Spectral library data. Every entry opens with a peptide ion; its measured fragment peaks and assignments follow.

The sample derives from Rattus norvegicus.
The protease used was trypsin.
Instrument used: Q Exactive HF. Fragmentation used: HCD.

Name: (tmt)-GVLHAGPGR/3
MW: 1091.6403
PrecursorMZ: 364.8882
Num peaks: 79
101.072 13
102.056 23
110.063 20
110.065 15
110.072 999 imm H
110.081 26
112.088 58 imm R-NH3
113.071 18
115.087 15
116.071 21
120.081 27
136.076 16
141.102 50
155.082 44 int. GP
157.108 12 y1-H2O
158.093 44 y1-NH3
166.062 12
169.098 26
172.108 11
175.119 179 y1
181.109 16
183.077 13
183.150 12
185.071 12
197.129 13
212.105 12 int. GPG
214.130 22 y2-H2O
217.095 132
225.613 10
230.171 144 intact tag
243.143 13
243.656 18
248.182 28
251.150 20 int. LH
252.080 22
269.162 18
272.687 95
273.188 203
280.131 14
287.192 28 b1
288.202 29
296.711 13
297.660 41 y6^2+
303.175 13
304.312 24
304.708 20
312.171 26 y3-NH3
317.203 39
318.705 73 b4^2+
329.194 41 y3
330.271 11
343.252 20
348.169 48
349.189 18
352.165 16
358.267 59 a2
361.198 17
367.230 15
369.191 33 y4-NH3
376.276 208
386.214 154 y4
386.262 227 b2
388.276 24
416.274 48
447.314 120
448.316 173
457.253 301 y5
459.315 14
471.352 51 a3
473.326 16
489.358 15
499.345 379 b3
502.283 15
540.254 59
545.370 17
586.420 18
594.312 25 y6
706.322 20
857.445 12
Probability: 99%

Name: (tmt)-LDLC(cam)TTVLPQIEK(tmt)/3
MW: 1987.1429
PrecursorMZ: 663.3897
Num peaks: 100
101.071 103 imm Q
110.071 83
112.087 43
115.087 122
116.016 37
120.081 372
133.044 100 imm C(cam)
136.075 81
158.092 36
159.091 35
167.081 66
175.119 339
185.092 63
187.071 47
190.053 57
197.128 43
198.123 66 int. PQ-CO
200.103 57
226.119 414 int. PQ
230.171 314 intact tag
244.093 43
248.181 114
284.089 105
302.098 74
304.308 67
315.128 38
339.204 121 int. LPQ
362.213 81
364.727 77 y4-H2O^2+
366.199 52
376.276 493 y1
397.170 45
403.732 59
413.748 115 y5-NH3^2+
418.718 47
419.221 73
422.261 449 y5^2+
443.189 49
449.241 320
454.239 65
454.743 99
458.237 226
458.744 90
478.802 37 y6^2+
487.302 38
489.360 118
504.328 58
505.319 488 y2
506.315 96
507.777 50
545.307 61
546.821 46
554.287 102
571.364 178 b3
593.348 64
594.350 68
618.407 472 y3
620.277 185
620.386 43 y9-H2O^2+
622.366 81
629.265 56
646.293 153
647.269 106
651.403 44
679.371 39
721.410 55
722.411 56
729.429 77 y4-NH3
731.394 189 b4
746.461 119 y4
766.418 67
772.433 38
773.422 76
784.410 50
794.367 38
814.426 71 b5-H2O
820.401 41
832.445 109 b5
836.432 86
837.436 119
842.505 52
843.515 999 y5
889.464 76
897.473 56
906.483 39
907.472 71
908.472 82
913.484 73
915.483 355 b6-H2O
917.014 50
917.519 102
933.493 340 b6
956.597 57 y6
995.579 52
1004.549 60
1014.560 158
1015.545 70
1032.563 388 b7
1034.552 41
1145.644 215 b8
Probability: 99%

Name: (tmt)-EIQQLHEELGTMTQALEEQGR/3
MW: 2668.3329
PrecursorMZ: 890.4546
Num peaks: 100
101.071 61 imm Q
110.072 555 imm H
120.081 34
136.076 33
175.119 89 y1
230.170 160 intact tag
232.141 62 y2
248.181 39
259.091 32 int. EE
267.109 83 int. HE
272.172 47
300.681 40
309.196 24
345.195 38
359.211 54 b1
360.199 122 y3
364.710 69
376.276 222
378.143 29 int. HEE-H2O
396.153 54 int. HEE
472.299 68 b2
475.786 178
489.241 131 y4
489.783 388 b6^2+
509.235 38 int. LHEE
523.347 74
540.308 93
554.304 586 b7^2+
590.334 26
600.359 128 b3
604.829 148
610.313 39 b8-NH3^2+
618.286 120 y5
618.826 999 b8^2+
628.387 24
631.345 25
633.419 34
661.373 101
675.369 347 b9^2+
691.436 270
700.419 36 a4
703.879 218 b10^2+
728.416 359 b4
731.374 157 y6
732.899 35
740.403 34
745.399 282 b11-H2O^2+
754.402 134 b11^2+
759.405 62
776.428 31
787.419 27
791.461 30
802.408 208 y7
804.427 29
810.918 51 b12-H2O^2+
813.513 44
819.416 25
819.925 39 b12^2+
820.424 65 b12^2+ M+1
841.500 510 b5
858.483 26
859.470 44
860.456 25
860.942 27
861.442 97 b13-H2O^2+
862.434 38
870.444 41 b13^2+
873.529 40
878.788 33
884.459 138 precursor-H2O^3+
884.786 267 precursor-NH3^3+
892.148 51
892.430 83
902.522 29
912.466 24
913.440 43 y8-NH3
914.936 35 y16^2+
915.428 70
925.475 28 b14-H2O^2+
925.973 42 b14-NH3^2+
926.460 26
930.465 142 y8
934.475 54 b14^2+
961.485 26 b15-NH3^2+
969.995 61 b15^2+
978.564 66 b6
1014.486 27 y9-NH3
1027.034 28
1031.514 293 y9
1091.570 24
1107.607 27 b7
1162.555 158 y10
1201.079 24
1257.121 28
1263.601 126 y11
1302.617 32 y12-H2O
1320.624 395 y12
1433.711 144 y13
1562.749 122 y14
1691.798 85 y15
Probability: 99%

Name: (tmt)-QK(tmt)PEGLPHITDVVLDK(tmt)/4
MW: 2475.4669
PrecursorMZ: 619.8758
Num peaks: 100
101.072 82 imm Q
110.072 481 imm H
120.081 114
136.076 106
159.092 76
175.120 58
183.150 86 int. LP-CO
207.125 103 int. PH-CO
211.145 46 int. LP
216.621 74
230.171 402 intact tag
235.119 61 int. PH
248.181 251
257.172 114
272.172 87
304.164 48
312.668 75
329.238 51
345.197 277
358.250 56 b2^2+
376.276 836 y1
382.701 59
439.941 178
442.267 62
447.315 83
449.272 432 b8^3+
456.264 77
477.637 44
484.238 70
486.966 97 b9^3+
491.304 442 y2
499.807 211 b5^2+
504.335 63
505.325 45
513.337 219
514.980 65
520.650 138 b10^3+
520.799 46
530.314 45
533.812 48
535.309 60
542.351 122
548.296 326
552.989 188
555.847 67
556.349 873 b6^2+
558.660 102
558.992 999 b11^3+
571.325 86
572.327 90
582.686 132
586.376 121 y3-H2O
586.852 77
592.015 163 b12^3+
595.656 51
597.834 58
598.325 68
600.017 254
604.388 818 y3
604.872 106 b7^2+
607.332 70
610.381 62
612.413 75
614.790 51
625.036 49 b13^3+
626.005 46
627.323 60
643.399 109
645.900 84
651.405 92
655.354 48
659.410 141
673.404 392 b8^2+
676.402 53
679.346 45
687.353 254
692.931 60
699.464 139
703.457 510 y4
706.715 88
723.882 107
755.414 49
764.398 45
773.397 60
779.401 49
787.922 48
802.531 112 y5
817.388 90
837.990 72 b11^2+
887.517 64 b12^2+
892.605 71
893.597 155
896.546 44
900.445 107
917.554 134 y6
1018.600 237 y7
1080.667 70
1081.665 74
1082.655 48
1083.677 58
Probability: 99%